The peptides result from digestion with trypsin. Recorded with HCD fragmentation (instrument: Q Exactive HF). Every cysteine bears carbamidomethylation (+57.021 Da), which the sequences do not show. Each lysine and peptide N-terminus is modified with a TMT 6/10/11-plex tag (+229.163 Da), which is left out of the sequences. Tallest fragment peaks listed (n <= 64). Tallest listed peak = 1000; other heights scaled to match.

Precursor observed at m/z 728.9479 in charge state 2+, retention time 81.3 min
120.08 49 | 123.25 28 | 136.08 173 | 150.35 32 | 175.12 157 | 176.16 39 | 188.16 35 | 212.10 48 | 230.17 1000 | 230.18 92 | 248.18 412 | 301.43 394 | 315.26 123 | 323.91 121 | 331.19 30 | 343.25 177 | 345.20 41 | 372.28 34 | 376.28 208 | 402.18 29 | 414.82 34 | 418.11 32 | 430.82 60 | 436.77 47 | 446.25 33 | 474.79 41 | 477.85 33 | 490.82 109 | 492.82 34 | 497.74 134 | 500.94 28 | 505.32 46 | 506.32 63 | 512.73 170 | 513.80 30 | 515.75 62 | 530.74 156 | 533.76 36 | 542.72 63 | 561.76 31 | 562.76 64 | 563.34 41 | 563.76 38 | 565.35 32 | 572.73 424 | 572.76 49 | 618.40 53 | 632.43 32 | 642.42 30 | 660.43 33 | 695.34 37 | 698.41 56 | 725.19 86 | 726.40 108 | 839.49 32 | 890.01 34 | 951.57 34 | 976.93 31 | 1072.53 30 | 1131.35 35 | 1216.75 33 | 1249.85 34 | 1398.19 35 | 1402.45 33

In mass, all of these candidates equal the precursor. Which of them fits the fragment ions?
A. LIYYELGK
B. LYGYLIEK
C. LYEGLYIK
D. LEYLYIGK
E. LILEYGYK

Chosen: B (LYGYLIEK).

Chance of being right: 99%
Explained peaks:
mz,ion
136.08,Imm-Y
230.17,tag ion
315.26,a1
343.25,b1
376.28,y1
505.32,y2
506.32,b2
563.34,b3
618.40,y3
698.41,a4
726.40,b4
839.49,b5
951.57,y6